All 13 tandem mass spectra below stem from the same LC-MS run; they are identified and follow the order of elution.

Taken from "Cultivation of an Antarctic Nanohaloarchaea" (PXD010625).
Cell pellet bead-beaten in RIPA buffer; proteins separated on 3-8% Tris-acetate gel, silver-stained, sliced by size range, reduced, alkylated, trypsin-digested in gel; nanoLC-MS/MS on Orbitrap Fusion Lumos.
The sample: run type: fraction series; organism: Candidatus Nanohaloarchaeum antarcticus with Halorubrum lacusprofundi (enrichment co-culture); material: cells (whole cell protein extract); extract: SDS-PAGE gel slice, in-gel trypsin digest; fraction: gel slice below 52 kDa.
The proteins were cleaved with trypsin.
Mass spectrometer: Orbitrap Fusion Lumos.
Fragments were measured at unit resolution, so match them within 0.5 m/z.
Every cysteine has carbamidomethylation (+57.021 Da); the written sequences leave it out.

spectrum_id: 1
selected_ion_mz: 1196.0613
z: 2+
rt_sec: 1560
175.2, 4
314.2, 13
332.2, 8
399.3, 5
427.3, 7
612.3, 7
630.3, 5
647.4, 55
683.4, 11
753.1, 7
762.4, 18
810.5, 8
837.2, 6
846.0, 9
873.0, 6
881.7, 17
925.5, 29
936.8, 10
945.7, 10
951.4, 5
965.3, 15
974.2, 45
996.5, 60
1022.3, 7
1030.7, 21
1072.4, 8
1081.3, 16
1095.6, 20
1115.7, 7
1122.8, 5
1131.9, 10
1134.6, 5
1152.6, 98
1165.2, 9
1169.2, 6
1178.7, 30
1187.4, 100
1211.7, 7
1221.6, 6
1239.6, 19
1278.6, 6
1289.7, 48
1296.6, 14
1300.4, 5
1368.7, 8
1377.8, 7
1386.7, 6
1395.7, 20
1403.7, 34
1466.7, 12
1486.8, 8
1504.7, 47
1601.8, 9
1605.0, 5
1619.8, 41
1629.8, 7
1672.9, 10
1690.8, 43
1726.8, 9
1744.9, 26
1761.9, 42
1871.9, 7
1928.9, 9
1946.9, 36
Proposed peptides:
* ETTIGQAADTNHGVAYDSNTAVR (confidence 0.99)
Intensity explained: 88%; Measured neutral mass: 2390.108 Da
Marked peaks: 175.2 (y1 +R); 647.4 (y6); 762.4 (y7 +D); 925.5 (y8 +Y); 996.5 (y9 +A); 1095.6 (y10 +V); 1152.6 (y11 +G); 1289.7 (y12 +H); 1403.7 (y13 +N); 1504.7 (y14 +T); 753.1 (y14++); 1619.8 (y15 +D); 810.5 (y15++); 1690.8 (y16 +A); 846.0 (y16++); 1761.9 (y17 +A); 881.7 (y17++); 945.7 (y18++ +Q); 1946.9 (y19 +G); 974.2 (y19++); 1030.7 (y20++ +I); 1081.3 (y21++ +T); 1131.9 (y22++ +T); 332.2 (b3 +ETT); 1239.6 (b12); 1296.6 (b13 +G); 1395.7 (b14 +V); 1466.7 (b15 +A); 1629.8 (b16 +Y); 1744.9 (b17 +D); 1134.6 (y11-H2O); 1386.7 (y13-NH3); 1486.8 (y14-H2O); 1871.9 (y18-H2O); 1122.8 (y22-H2O++); 314.2 (b3-H2O); 427.3 (b4-H2O); 612.3 (b6-H2O); 683.4 (b7-H2O); 1221.6 (b12-H2O); 1278.6 (b13-H2O); 1377.8 (b14-H2O); 1726.8 (b17-H2O); 1211.7 (a12); 1601.8 (y15-H2O or a16); 1928.9 (y19-H2O or b19-NH3); 1187.4 (parent-H2O++)

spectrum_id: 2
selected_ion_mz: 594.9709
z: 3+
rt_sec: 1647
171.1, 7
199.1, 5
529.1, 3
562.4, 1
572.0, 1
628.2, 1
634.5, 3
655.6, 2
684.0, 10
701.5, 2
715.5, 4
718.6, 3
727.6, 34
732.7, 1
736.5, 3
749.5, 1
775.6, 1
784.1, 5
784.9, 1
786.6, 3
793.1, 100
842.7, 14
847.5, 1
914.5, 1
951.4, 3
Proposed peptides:
* VVMSGGTMRDDKAFLR (confidence 0.90)
Intensity explained: 89%; Measured neutral mass: 1781.891 Da
Marked peaks: 634.5 (y5); 749.5 (y6 +D); 655.6 (y11++); 684.0 (y12++ +G); 727.6 (y13++ +S); 793.1 (y14++ +M); 529.1 (y14+++); 842.7 (y15++ +V); 199.1 (b2 +VV); 718.6 (y13-H2O++); 784.1 (y14-H2O++); 171.1 (a2)

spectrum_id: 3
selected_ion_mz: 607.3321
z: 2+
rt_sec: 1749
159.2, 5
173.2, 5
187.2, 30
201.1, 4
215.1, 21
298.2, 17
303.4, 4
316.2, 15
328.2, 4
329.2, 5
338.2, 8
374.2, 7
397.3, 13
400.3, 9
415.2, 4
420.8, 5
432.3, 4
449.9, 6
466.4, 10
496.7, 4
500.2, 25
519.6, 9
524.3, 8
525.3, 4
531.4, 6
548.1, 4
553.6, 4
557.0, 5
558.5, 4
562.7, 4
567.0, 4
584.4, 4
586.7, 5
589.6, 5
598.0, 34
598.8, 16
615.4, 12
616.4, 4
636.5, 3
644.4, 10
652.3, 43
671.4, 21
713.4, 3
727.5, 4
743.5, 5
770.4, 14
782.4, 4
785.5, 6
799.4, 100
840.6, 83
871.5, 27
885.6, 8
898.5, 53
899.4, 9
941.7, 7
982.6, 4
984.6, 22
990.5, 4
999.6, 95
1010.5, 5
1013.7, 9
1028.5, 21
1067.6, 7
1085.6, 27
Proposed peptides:
* TLTVFGEYRK (confidence 0.99)
Intensity explained: 54%; Measured neutral mass: 1212.650 Da
Marked peaks: 303.4 (y2 +RK); 466.4 (y3 +Y); 652.3 (y5 +GE); 799.4 (y6 +F); 400.3 (y6++); 898.5 (y7 +V); 449.9 (y7++); 999.6 (y8 +T); 500.2 (y8++); 557.0 (y9++ +L); 215.1 (b2 +TL); 316.2 (b3 +T); 415.2 (b4 +V); 1067.6 (b9); 782.4 (y6-NH3); 982.6 (y8-NH3); 298.2 (b3-H2O); 397.3 (b4-H2O); 187.2 (a2); 598.0 (parent-H2O++); 899.4 (y7 13C)

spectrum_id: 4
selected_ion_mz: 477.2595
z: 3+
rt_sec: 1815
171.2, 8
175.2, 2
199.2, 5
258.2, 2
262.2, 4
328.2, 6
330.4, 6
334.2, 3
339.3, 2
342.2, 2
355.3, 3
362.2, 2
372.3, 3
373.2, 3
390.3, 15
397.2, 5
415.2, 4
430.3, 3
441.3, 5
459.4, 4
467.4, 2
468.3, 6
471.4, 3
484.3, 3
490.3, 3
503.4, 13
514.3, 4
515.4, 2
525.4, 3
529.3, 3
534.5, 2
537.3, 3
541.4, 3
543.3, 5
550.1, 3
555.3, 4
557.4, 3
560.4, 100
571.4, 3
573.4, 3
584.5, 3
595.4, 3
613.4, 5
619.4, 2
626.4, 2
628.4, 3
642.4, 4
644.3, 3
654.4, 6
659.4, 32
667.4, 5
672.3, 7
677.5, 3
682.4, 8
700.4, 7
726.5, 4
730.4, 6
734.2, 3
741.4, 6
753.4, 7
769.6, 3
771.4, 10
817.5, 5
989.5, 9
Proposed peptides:
* VVELGDSAVGLQSR (confidence 0.99)
Intensity explained: 63%; Measured neutral mass: 1428.757 Da
Marked peaks: 175.2 (y1 +R); 262.2 (y2 +S); 390.3 (y3 +Q); 503.4 (y4 +L); 560.4 (y5 +G); 659.4 (y6 +V); 730.4 (y7 +A); 817.5 (y8 +S); 989.5 (y10 +GD); 199.2 (b2 +VV); 328.2 (b3 +E); 441.3 (b4 +L); 613.4 (b6 +GD); 700.4 (b7 +S); 771.4 (b8 +A); 373.2 (y3-NH3); 642.4 (y6-NH3); 682.4 (b7-H2O); 753.4 (b8-H2O); 171.2 (a2)

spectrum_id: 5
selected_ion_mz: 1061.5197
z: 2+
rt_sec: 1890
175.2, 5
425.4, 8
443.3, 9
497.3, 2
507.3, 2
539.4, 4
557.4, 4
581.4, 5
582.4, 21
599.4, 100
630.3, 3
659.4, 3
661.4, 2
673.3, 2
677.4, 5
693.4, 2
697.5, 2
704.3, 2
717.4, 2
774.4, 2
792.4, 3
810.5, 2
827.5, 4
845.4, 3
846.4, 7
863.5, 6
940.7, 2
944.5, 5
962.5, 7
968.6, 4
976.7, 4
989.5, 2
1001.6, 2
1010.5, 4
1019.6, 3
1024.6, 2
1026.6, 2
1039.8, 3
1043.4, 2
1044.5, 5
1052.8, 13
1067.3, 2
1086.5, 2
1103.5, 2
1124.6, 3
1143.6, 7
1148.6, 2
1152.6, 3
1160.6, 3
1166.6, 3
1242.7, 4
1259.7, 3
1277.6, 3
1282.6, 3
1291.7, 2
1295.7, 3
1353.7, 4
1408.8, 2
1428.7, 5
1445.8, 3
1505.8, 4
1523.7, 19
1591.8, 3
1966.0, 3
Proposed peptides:
* AVAGTNYGEVGFELDPGNRR (confidence 0.99)
Intensity explained: 75%; Measured neutral mass: 2121.025 Da
Marked peaks: 175.2 (y1 +R); 599.4 (y5); 827.5 (y7 +LD); 1103.5 (y9 +FE); 1160.6 (y10 +G); 1259.7 (y11 +V); 630.3 (y11++); 1445.8 (y13 +GE); 976.7 (y18++); 677.4 (b7); 863.5 (b9 +GE); 962.5 (b10 +V); 1019.6 (b11 +G); 1166.6 (b12 +F); 1295.7 (b13 +E); 1408.8 (b14 +L); 1523.7 (b15 +D); 581.4 (y5-H2O); 582.4 (y5-NH3); 810.5 (y7-NH3); 1086.5 (y9-NH3); 1143.6 (y10-NH3); 1242.7 (y11-NH3); 1428.7 (y13-NH3); 1591.8 (y14-NH3); 497.3 (b6-NH3); 659.4 (b7-H2O); 717.4 (b8-NH3); 845.4 (b9-H2O); 846.4 (b9-NH3); 944.5 (b10-H2O); 1001.6 (b11-H2O); 1148.6 (b12-H2O); 1277.6 (b13-H2O); 1505.8 (b15-H2O); 1052.8 (parent-H2O++)

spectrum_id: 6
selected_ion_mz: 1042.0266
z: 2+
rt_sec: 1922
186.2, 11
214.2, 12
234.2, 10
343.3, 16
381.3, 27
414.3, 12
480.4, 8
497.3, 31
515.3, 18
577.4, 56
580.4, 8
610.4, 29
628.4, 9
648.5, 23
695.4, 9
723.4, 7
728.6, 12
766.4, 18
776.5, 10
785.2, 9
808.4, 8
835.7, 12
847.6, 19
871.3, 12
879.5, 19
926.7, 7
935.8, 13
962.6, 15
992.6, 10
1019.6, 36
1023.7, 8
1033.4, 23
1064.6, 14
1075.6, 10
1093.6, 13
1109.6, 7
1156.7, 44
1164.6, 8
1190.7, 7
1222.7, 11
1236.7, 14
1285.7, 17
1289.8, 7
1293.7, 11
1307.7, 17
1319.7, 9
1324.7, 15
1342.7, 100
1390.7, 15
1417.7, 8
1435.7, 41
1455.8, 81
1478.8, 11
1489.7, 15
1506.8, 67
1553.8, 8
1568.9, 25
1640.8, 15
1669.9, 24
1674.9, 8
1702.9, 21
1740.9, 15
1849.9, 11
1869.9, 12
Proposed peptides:
* NVEATILGEHGDAQAPVFSK (confidence 0.99)
Intensity explained: 85%; Measured neutral mass: 2082.039 Da
Marked peaks: 234.2 (y2 +SK); 381.3 (y3 +F); 480.4 (y4 +V); 577.4 (y5 +P); 648.5 (y6 +A); 776.5 (y7 +Q); 847.6 (y8 +A); 962.6 (y9 +D); 1019.6 (y10 +G); 1156.7 (y11 +H); 1285.7 (y12 +E); 1342.7 (y13 +G); 1455.8 (y14 +L); 728.6 (y14++); 1568.9 (y15 +I); 785.2 (y15++); 1669.9 (y16 +T); 835.7 (y16++); 1740.9 (y17 +A); 871.3 (y17++); 1869.9 (y18 +E); 935.8 (y18++); 214.2 (b2 +NV); 343.3 (b3 +E); 414.3 (b4 +A); 515.3 (b5 +T); 628.4 (b6 +I); 1064.6 (b10); 1236.7 (b12 +GD); 1307.7 (b13 +A); 1435.7 (b14 +Q); 1506.8 (b15 +A); 1702.9 (b17 +PV); 1849.9 (b18 +F); 1324.7 (y13-H2O); 926.7 (y18-H2O++); 497.3 (b5-H2O); 610.4 (b6-H2O); 723.4 (b7-H2O); 1289.8 (b13-H2O); 1417.7 (b14-H2O); 1489.7 (b15-NH3); 186.2 (a2); 1093.6 (a11); 1478.8 (a15); 1674.9 (a17); 1033.4 (parent-H2O++)

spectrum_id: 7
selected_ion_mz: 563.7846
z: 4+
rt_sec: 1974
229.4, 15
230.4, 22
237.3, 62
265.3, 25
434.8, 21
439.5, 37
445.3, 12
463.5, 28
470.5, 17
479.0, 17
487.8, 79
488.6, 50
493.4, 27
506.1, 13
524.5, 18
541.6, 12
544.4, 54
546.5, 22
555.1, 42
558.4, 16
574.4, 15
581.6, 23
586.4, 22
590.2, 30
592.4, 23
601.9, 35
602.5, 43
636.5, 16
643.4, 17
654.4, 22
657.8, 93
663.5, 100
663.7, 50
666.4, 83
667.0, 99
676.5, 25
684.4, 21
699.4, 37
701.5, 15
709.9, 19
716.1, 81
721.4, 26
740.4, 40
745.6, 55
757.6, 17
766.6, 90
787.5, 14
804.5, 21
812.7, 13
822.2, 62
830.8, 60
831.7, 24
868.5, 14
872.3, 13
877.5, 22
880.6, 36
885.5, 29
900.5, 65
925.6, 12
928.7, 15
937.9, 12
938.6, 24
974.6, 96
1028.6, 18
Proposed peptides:
* TYLDVETVEDLPHSEHLVR (confidence 0.99)
Intensity explained: 49%; Measured neutral mass: 2251.109 Da
Marked peaks: 524.5 (y4); 740.4 (y6 +SE); 877.5 (y7 +H); 439.5 (y7++); 974.6 (y8 +P); 487.8 (y8++); 544.4 (y9++ +L); 601.9 (y10++ +D); 666.4 (y11++ +E); 716.1 (y12++ +V); 766.6 (y13++ +T); 830.8 (y14++ +E); 880.6 (y15++ +V); 937.9 (y16++ +D); 663.5 (y17+++ +L); 265.3 (b2 +TY); 493.4 (b4 +LD); 592.4 (b5 +V); 721.4 (b6 +E); 804.5 (b7-H2O); 237.3 (a2); 574.4 (b5-H2O or b10-H2O++); 822.2 (b7 or y14-H2O++)

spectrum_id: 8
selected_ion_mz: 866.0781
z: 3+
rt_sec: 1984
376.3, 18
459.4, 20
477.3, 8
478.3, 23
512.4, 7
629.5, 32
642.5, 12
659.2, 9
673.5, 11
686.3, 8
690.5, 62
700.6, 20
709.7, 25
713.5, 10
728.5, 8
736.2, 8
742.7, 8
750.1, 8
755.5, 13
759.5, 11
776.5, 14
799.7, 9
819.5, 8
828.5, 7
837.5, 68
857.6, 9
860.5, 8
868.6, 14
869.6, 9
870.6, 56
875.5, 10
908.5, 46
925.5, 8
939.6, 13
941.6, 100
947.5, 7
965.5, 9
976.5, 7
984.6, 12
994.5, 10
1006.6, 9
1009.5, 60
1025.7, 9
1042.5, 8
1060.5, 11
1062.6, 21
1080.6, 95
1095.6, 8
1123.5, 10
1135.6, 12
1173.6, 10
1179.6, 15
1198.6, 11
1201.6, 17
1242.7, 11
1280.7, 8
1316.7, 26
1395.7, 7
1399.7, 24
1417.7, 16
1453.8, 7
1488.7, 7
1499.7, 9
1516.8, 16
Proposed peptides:
* AIRDGEIDAPYDTVATAFPDSSER (confidence 0.99)
Intensity explained: 64%; Measured neutral mass: 2595.212 Da
Marked peaks: 478.3 (y4); 690.5 (y6 +PD); 837.5 (y7 +F); 908.5 (y8 +A); 1009.5 (y9 +T); 1080.6 (y10 +A); 1179.6 (y11 +V); 1280.7 (y12 +T); 1395.7 (y13 +D); 828.5 (y15++ +PY); 1042.5 (y19++); 642.5 (b6); 755.5 (b7 +I); 870.6 (b8 +D); 941.6 (b9 +A); 1201.6 (b11 +PY); 1316.7 (b12 +D); 659.2 (b12++); 1417.7 (b13 +T); 709.7 (b13++); 1516.8 (b14 +V); 1399.7 (b13-H2O); 700.6 (b13-H2O++); 750.1 (b14-H2O++); 860.5 (parent-H2O+++)

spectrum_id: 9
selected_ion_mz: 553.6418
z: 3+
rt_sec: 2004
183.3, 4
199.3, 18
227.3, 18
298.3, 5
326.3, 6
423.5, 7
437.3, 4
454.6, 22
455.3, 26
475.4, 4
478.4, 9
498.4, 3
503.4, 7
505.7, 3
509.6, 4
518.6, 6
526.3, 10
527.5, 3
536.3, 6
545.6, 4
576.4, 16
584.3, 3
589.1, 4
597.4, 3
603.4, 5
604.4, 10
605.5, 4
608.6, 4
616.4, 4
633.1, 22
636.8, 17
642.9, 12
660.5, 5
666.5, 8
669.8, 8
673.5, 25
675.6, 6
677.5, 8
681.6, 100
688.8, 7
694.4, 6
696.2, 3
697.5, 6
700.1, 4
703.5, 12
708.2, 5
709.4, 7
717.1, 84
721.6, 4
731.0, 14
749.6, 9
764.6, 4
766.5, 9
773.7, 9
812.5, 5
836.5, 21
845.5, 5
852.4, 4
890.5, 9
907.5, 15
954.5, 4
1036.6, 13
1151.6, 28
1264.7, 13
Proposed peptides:
* LLAPLDEAYGIEKAR (confidence 0.99)
Intensity explained: 60%; Measured neutral mass: 1657.904 Da
Marked peaks: 503.4 (y4); 616.4 (y5 +I); 673.5 (y6 +G); 836.5 (y7 +Y); 907.5 (y8 +A); 1036.6 (y9 +E); 1151.6 (y10 +D); 576.4 (y10++); 1264.7 (y11 +L); 633.1 (y11++); 681.6 (y12++ +P); 717.1 (y13++ +A); 478.4 (y13+++); 773.7 (y14++ +L); 227.3 (b2 +LL); 298.3 (b3 +A); 890.5 (y8-NH3); 199.3 (a2); 454.6 (y8++ or y12+++)

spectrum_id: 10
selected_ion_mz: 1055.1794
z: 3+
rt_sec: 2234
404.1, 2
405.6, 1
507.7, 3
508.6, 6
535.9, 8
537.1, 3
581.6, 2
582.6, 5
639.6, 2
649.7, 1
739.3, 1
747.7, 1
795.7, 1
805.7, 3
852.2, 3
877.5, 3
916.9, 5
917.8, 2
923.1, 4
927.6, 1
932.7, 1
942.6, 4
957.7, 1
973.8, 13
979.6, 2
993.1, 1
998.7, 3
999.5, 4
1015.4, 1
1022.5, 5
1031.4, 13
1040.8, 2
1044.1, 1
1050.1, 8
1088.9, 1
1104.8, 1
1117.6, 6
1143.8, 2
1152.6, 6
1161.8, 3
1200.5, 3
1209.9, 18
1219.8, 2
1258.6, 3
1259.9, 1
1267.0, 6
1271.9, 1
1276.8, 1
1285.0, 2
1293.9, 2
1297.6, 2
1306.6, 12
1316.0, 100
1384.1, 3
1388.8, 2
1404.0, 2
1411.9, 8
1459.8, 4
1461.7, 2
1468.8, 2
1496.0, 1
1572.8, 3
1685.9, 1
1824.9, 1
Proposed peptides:
* VAGIGHPDNAGDDLEILAEDIQDRTSNATR (confidence 0.98)
Intensity explained: 19%; Measured neutral mass: 3162.516 Da
Marked peaks: 1161.8 (y10); 581.6 (y10++); 852.2 (y15++); 1152.6 (y21++); 998.7 (y28+++); 1461.7 (b15); 1031.4 (y9-NH3); 1388.8 (y12-NH3); 1572.8 (y14-NH3); 973.8 (y27-H2O+++ or y27-NH3+++); 1306.6 (y24-NH3++ or y24-H2O++)

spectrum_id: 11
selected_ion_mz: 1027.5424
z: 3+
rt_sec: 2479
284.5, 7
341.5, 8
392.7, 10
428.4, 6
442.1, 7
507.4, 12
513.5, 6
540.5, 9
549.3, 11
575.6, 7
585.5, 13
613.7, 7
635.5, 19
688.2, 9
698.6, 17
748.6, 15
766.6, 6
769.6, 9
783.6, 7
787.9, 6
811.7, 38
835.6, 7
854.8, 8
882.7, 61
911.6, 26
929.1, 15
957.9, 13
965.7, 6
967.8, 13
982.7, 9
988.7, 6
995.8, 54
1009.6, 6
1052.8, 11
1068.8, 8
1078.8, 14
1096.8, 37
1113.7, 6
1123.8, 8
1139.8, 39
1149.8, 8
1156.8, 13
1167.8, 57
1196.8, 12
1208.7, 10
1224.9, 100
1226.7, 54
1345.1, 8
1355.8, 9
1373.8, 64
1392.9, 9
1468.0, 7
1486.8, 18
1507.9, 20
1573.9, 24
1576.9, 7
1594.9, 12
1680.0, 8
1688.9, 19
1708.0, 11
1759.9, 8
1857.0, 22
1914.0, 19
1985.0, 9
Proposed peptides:
* LAREDLIALTAGPADSLFSLDYLKDMNK (confidence 0.90)
Intensity explained: 84%; Measured neutral mass: 3079.605 Da
Marked peaks: 507.4 (y4); 635.5 (y5 +K); 748.6 (y6 +L); 911.6 (y7 +Y); 1139.8 (y9 +LD); 1226.7 (y10 +S); 1373.8 (y11 +F); 1486.8 (y12 +L); 1573.9 (y13 +S); 1688.9 (y14 +D); 1759.9 (y15 +A); 1857.0 (y16 +P); 929.1 (y16++); 1914.0 (y17 +G); 957.9 (y17++); 1985.0 (y18 +A); 341.5 (b3 +LAR); 585.5 (b5 +ED); 698.6 (b6 +L); 811.7 (b7 +I); 882.7 (b8 +A); 442.1 (b8++); 995.8 (b9 +L); 1096.8 (b10 +T); 1167.8 (b11 +A); 1224.9 (b12 +G); 1392.9 (b14 +PA); 1507.9 (b15 +D); 1594.9 (b16 +S); 1708.0 (b17 +L); 1468.0 (b27++); 1009.6 (y8-NH3); 1208.7 (y10-H2O); 1355.8 (y11-H2O); 1078.8 (b10-H2O); 1149.8 (b11-H2O); 688.2 (b14-H2O++); 1576.9 (b16-H2O); 783.6 (a7); 967.8 (a9); 1068.8 (a10); 1196.8 (a12)

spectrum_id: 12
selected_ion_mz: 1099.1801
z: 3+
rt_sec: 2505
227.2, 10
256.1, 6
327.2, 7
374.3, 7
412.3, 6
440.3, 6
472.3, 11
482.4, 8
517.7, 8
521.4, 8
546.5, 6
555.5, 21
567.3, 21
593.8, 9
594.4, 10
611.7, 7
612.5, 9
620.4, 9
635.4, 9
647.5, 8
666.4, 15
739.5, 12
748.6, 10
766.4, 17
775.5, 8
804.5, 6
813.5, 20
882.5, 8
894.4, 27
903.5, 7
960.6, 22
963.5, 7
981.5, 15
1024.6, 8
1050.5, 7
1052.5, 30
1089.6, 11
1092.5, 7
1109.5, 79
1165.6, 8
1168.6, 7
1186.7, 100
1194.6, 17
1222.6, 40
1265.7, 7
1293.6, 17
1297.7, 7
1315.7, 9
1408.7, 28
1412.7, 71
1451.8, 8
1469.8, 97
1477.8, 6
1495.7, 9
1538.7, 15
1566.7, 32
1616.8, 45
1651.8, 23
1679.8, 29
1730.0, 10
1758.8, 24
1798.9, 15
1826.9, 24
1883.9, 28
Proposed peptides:
* RAEDYMQSAGIADSALFGPEPEFFVFDSAK (confidence 0.99)
Intensity explained: 84%; Measured neutral mass: 3294.518 Da
Marked peaks: 567.3 (y5); 666.4 (y6 +V); 813.5 (y7 +F); 960.6 (y8 +F); 1089.6 (y9 +E); 1186.7 (y10 +P); 593.8 (y10++); 1412.7 (y12 +PE); 1469.8 (y13 +G); 1616.8 (y14 +F); 1730.0 (y15 +L); 472.3 (b4); 635.4 (b5 +Y); 766.4 (b6 +M); 894.4 (b7 +Q); 981.5 (b8 +S); 1052.5 (b9 +A); 1109.5 (b10 +G); 555.5 (b10++); 1222.6 (b11 +I); 1293.6 (b12 +A); 647.5 (b12++); 1408.7 (b13 +D); 1495.7 (b14 +S); 748.6 (b14++); 1566.7 (b15 +A); 1679.8 (b16 +L); 1826.9 (b17 +F); 1883.9 (b18 +G); 1297.7 (y11-H2O); 1451.8 (y13-H2O); 963.5 (b8-H2O); 1092.5 (b10-NH3); 1477.8 (b14-H2O); 739.5 (b14-H2O++); 1024.6 (a9); 1194.6 (a11); 1538.7 (a15); 1651.8 (a16); 1798.9 (a17); 1315.7 (y11 or b24++)

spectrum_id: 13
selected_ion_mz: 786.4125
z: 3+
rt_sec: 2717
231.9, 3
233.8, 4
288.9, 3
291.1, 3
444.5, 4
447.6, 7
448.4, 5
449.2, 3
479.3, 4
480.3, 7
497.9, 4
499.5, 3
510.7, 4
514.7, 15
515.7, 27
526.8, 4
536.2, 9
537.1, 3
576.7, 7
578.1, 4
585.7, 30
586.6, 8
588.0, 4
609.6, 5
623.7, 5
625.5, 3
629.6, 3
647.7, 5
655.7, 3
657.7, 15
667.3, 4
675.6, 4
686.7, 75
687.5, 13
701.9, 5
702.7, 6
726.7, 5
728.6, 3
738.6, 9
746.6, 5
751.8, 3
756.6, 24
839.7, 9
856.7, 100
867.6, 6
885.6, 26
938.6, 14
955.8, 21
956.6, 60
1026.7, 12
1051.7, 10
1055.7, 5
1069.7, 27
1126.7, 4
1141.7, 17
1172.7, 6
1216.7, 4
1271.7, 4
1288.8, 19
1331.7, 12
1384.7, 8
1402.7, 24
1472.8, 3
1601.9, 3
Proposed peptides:
* TETDPIVEAIFDAVAVTAPEIR (confidence 0.99)
Intensity explained: 67%; Measured neutral mass: 2356.216 Da
Marked peaks: 514.7 (y4); 585.7 (y5 +A); 686.7 (y6 +T); 856.7 (y8 +AV); 955.8 (y9 +V); 1026.7 (y10 +A); 1141.7 (y11 +D); 1288.8 (y12 +F); 1472.8 (y14 +AI); 1601.9 (y15 +E); 447.6 (b4); 756.6 (b7 +PIV); 885.6 (b8 +E); 1069.7 (b10 +AI); 1216.7 (b11 +F); 1331.7 (b12 +D); 1402.7 (b13 +A); 751.8 (b14++ +V); 839.7 (y8-NH3); 738.6 (b7-H2O); 867.6 (b8-H2O); 938.6 (b9-H2O); 1051.7 (b10-H2O); 657.7 (b6 or b12-H2O++); 586.6 (y5 13C); 687.5 (y6 13C)